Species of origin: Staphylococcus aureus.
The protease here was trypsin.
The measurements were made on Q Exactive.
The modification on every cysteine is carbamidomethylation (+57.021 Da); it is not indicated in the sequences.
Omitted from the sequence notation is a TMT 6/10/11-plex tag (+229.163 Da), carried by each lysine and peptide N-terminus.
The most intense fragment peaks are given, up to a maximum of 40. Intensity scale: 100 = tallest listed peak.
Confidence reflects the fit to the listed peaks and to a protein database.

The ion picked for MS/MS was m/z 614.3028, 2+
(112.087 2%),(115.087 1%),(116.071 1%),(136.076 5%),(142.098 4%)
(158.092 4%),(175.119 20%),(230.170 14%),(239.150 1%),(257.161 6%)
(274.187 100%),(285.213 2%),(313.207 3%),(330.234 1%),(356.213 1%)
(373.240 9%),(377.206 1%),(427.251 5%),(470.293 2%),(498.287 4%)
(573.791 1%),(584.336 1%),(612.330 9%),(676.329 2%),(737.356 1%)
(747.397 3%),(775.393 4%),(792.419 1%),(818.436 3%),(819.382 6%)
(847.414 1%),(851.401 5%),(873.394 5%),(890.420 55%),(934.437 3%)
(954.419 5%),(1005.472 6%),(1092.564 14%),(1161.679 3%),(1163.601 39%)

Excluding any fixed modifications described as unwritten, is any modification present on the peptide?
Yes. Reportable: oxidation on M1.

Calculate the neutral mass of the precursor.
1226.591 Da, obtained as 2 × (m/z − 1.00728).

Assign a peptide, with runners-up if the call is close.
M[+15.9949]NANYDVR (high)

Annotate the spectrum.
* 175.119 = y1 +R
* 274.187 = y2 +V
* 737.356 = y6
* 851.401 = y7 +N
* 377.206 = b1 +M[+15.9949]
* 676.329 = b4 +NAN
* 954.419 = b6 +YD
* 158.092 = y1-NH3
* 257.161 = y2-NH3
* 427.251 = b2-CH4SO
* 498.287 = b3-CH4SO
* 612.330 = b4-CH4SO
* 775.393 = b5-CH4SO
* 890.420 = b6-CH4SO
* 112.087 = R-NH3 immonium
* 136.076 = Y immonium
* 230.170 = cleaved tag

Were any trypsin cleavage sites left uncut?
No missed cleavages.

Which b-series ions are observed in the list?
b1, b4 and b6.

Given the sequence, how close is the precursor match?
With a calculated m/z of 614.3031, the error comes to -0.5 ppm.